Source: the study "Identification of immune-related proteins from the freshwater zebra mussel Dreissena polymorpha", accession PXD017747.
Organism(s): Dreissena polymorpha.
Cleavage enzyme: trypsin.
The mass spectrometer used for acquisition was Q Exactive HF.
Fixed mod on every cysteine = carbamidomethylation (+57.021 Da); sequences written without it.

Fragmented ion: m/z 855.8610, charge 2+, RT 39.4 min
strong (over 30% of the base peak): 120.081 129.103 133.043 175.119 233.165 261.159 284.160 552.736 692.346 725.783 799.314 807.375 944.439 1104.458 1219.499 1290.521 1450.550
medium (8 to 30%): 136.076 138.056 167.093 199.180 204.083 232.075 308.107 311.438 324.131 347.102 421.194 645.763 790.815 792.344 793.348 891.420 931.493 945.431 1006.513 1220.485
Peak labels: 175.12 = y1; 692.35 = y6; 807.38 = y7; 944.44 = y8; 1104.46 = y9; 552.74 = y9^2; 1219.50 = y10; 1290.52 = y11; 645.76 = y11^2; 1450.55 = y12; 725.78 = y12^2; 799.31 = y13^2; 261.16 = b2; 421.19 = b3; 790.82 = y13-NH3^2; 233.17 = a2; 232.08 = internal-CA; 308.11 = internal-FC; 347.10 = internal-CAD; 120.08 = imm F; 133.04 = imm C(cam)
Possible sequences:
  IFCADCHDNNFAAR (confident)
PTMs: only the fixed ones
Chemical formula: C71H103N23O23S2
Error: +2.1 ppm
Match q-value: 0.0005
Taxon: Dreissena polymorpha
Measured neutral mass: 1709.707 Da